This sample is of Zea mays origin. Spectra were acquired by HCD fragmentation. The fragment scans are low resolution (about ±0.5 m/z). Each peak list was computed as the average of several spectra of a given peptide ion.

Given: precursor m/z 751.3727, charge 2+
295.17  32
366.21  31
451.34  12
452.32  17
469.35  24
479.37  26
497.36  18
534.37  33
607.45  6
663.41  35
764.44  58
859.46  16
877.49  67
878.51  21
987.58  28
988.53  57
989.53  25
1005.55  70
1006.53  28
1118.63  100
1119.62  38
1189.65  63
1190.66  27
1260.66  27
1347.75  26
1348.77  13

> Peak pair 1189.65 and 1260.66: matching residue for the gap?
gap=71.01; residue=alanine (A); residue mass=71.04

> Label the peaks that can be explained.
[(534.37, "y4"), (663.41, "y5 +E"), (764.44, "y6 +T"), (877.49, "y7 +L"), (1005.55, "y8 +Q"), (1118.63, "y9 +I"), (1189.65, "y10 +A"), (1260.66, "y11 +A"), (1347.75, "y12 +S"), (497.36, "b6"), (859.46, "y7-18"), (987.58, "y8-18"), (988.53, "y8-17"), (295.17, "b4-18"), (366.21, "b5-18"), (479.37, "b6-18"), (607.45, "b7-18"), (469.35, "a6"), (878.51, "y7 iso1"), (989.53, "y8-17 iso1"), (1006.53, "y8 iso1"), (1119.62, "y9 iso1"), (1190.66, "y10 iso1"), (1348.77, "y12 iso1")]

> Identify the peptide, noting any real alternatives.
GPSAAIQLTEEEEK
Match probability: 0.99
Other possibilities: none in contention